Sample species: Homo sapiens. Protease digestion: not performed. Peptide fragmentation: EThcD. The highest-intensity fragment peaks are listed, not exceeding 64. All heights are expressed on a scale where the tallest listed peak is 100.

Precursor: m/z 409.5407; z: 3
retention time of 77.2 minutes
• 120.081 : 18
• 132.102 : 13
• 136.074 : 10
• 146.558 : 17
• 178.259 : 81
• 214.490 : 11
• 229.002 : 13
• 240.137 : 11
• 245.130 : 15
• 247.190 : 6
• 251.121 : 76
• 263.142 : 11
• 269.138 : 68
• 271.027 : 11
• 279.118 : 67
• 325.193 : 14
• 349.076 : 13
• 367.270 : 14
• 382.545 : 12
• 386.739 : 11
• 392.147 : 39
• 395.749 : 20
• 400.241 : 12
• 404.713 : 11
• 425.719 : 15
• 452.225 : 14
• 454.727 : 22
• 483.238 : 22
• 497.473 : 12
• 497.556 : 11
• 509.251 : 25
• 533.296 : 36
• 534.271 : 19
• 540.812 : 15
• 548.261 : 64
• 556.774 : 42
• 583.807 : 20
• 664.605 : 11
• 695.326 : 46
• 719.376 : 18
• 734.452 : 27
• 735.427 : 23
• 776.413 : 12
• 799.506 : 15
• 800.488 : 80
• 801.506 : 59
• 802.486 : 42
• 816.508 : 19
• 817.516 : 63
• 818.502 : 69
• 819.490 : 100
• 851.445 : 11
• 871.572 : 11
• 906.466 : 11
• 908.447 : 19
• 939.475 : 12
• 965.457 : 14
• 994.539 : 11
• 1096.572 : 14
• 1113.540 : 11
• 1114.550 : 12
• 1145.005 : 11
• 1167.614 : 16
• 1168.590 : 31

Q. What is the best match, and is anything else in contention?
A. DRYGWRGGFL (99%)

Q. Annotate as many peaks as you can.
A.
| m/z | ion |
|---|---|
| 132.102 | y(1) +L |
| 533.296 | z(5) |
| 719.376 | z(6) +W |
| 548.261 | b(9)(2+) |
| 452.225 | c(3) +DRY |
| 509.251 | c(4) +G |
| 695.326 | c(5) +W |
| 908.447 | c(7) +RG |
| 454.727 | c(7)(2+) |
| 483.238 | c(8)(2+) +G |
| 556.774 | c(9)(2+) +F |
| 1096.572 | z(9)+1 |
| 120.081 | immonium F |
| 136.074 | immonium Y |

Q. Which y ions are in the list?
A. y1.

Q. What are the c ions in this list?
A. c3, c4, c5, c7, c8 and c9.